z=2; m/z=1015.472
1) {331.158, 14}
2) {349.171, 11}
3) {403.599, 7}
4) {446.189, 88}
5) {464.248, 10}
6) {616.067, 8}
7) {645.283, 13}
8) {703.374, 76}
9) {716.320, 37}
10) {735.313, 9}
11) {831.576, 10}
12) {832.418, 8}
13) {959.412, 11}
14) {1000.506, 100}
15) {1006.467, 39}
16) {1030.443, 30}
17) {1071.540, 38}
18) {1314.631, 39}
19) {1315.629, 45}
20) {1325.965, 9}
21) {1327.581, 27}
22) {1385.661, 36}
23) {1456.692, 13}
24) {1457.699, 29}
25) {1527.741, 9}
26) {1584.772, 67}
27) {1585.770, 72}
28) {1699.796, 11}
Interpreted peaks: {"464.248": "y4", "703.374": "y7 +PAA", "832.418": "y8 +E", "1000.506": "y10 +PA", "1071.540": "y11 +A", "1314.631": "y14 +GGE", "1385.661": "y15 +A", "1456.692": "y16 +A", "1527.741": "y17 +A", "1584.772": "y18 +G", "1699.796": "y19 +N[+0.9840]", "331.158": "b3 +KSD", "446.189": "b4 +N[+0.9840]", "645.283": "b7 +GAA", "716.320": "b8 +A", "959.412": "b11 +GGE", "1030.443": "b12 +A", "1327.581": "b15 +PAE", "1006.467": "precursor-H2O^2+", "1315.629": "y14 isotope", "1585.770": "y18 isotope"}
Leading candidate: KSDN[+0.9840]GAAAGGEAPAEPAATTSR (98%)
Intensity explained: 91%; Cleavages seen: 11 of 21; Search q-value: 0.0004; Protein match: Probable cytosol aminopeptidase (pepA, A1B0H0); Location: 138-159; Taxon: Paracoccus denitrificans; Order taken from the database: K1-D3, G9-E11, P13-A14, P16-A18, T19-R22

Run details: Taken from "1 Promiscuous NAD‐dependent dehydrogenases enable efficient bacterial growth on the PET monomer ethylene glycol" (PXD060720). The sample was taken from Paracoccus denitrificans SD1. Recorded for this sample: material: cells. The peptides come from proteins digested with trypsin. For these measurements the instrument was Orbitrap Exploris 480 and fragmentation was done by HCD.